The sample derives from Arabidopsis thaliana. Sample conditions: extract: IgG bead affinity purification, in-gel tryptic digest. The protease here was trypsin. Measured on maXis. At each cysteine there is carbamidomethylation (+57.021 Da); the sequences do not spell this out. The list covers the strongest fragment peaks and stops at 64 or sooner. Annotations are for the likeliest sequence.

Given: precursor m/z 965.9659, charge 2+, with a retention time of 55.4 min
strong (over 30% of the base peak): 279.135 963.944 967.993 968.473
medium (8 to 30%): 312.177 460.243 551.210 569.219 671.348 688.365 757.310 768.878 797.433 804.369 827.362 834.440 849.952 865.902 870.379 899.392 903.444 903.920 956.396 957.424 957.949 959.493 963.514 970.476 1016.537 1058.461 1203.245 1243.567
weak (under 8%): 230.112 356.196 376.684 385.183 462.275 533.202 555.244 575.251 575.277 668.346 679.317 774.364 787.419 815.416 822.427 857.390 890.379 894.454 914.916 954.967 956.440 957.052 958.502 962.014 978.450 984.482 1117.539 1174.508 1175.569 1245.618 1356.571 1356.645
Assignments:
y2 +HR: 312.177
y6: 804.369
y10: 1243.567
y11 +L: 1356.645
b5: 575.277
b6 +L: 688.365
b6-NH3: 671.348
Candidate: VVNFDLPNDIDDYVHR (30%)
Precursor neutral mass: 1929.917 Da